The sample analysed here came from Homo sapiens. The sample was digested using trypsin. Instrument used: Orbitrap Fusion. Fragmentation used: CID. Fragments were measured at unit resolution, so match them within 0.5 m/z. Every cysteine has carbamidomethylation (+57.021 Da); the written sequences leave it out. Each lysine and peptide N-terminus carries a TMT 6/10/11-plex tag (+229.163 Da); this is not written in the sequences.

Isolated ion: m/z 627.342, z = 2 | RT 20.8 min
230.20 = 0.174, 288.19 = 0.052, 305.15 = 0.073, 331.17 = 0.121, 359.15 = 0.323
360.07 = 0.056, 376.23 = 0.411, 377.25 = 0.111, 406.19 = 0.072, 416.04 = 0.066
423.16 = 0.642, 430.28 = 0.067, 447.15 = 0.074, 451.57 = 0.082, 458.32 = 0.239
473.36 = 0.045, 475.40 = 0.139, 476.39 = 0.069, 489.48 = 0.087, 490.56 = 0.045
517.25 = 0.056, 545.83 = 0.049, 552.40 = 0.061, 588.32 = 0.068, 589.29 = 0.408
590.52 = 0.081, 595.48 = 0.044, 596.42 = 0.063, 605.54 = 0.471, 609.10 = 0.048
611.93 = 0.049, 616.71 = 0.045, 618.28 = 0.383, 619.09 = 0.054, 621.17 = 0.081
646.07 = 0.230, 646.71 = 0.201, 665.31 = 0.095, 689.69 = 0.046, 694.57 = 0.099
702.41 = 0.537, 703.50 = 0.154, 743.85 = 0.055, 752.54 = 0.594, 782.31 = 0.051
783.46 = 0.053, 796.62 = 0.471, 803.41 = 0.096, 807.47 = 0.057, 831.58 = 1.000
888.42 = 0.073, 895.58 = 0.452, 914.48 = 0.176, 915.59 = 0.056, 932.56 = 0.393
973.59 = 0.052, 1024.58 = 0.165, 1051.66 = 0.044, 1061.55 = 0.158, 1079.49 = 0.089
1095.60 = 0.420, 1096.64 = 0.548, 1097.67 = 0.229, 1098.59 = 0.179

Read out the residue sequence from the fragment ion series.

Precursor neutral mass is 1252.669 Da (m/z 627.342, charge state 2+).

Reading from the C-terminal end, the y series starts at water plus a proton (19.018):
y? 423.16: +404.14 = residues not identified by this step
y? 552.40: +129.24 = E
y? 665.31: +112.91 = L/I
y? 796.62: +131.31 = M
y? 895.58: +98.96 = V
Remainder from the last y ion to MH+: 358.10 = E with the terminal +229.16

Reading from the N-terminal end, the b series starts at a proton (1.007):
b1 359.15: +358.14 = E with the terminal +229.16
b2 458.32: +99.17 = V
b3 589.29: +130.97 = M
b4 702.41: +113.12 = L/I
b5 831.58: +129.17 = E
b6 932.56: +100.98 = T
b7 1079.49: +146.93 = F
The whole peptide (MH+ - H2O) lies 156.18 above the last b ion, matching R

Peptide match EVMLETFR; calc. mass 1252.669 Da. These steps cannot tell L from I.

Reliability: 0.99
Annotation: 305.15 y2-NH3; 331.17 a1; 359.15 b1; 360.07 b1 isotope; 406.19 y3-NH3; 423.16 y3; 430.28 a2; 458.32 b2; 552.40 y4; 589.29 b3; 618.28 precursor-H2O²⁺; 665.31 y5; 702.41 b4; 703.50 b4 isotope; 796.62 y6; 803.41 a5; 831.58 b5; 895.58 y7; 914.48 b6-H2O; 915.59 b6-H2O isotope; 932.56 b6; 1051.66 a7; 1061.55 b7-H2O; 1079.49 b7